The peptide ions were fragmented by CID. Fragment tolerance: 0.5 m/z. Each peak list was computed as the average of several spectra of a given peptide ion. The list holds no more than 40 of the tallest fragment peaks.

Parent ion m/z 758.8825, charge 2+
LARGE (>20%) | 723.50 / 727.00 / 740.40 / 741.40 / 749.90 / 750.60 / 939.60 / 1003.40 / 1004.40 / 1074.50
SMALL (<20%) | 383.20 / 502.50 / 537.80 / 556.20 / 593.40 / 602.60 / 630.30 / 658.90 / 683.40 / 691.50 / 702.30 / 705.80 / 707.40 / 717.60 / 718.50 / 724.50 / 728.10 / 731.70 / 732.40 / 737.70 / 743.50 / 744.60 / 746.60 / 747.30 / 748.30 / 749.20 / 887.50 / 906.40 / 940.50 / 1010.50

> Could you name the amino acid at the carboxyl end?
Arginine [R].

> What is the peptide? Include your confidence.
LSLEAPYINHGM(+15.99)R (prob. 99%)

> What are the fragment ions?
502.50 y8^2
537.80 y9^2
593.40 b6-H2O or y10-H2O^2
602.60 y10^2
630.30 y5
658.90 y11^2
702.30 y12^2
743.50 y6
744.60 y6+i
749.90 precursor-H2O^2
887.50 b8
906.40 y7
1003.40 y8
1004.40 y8+i
1074.50 y9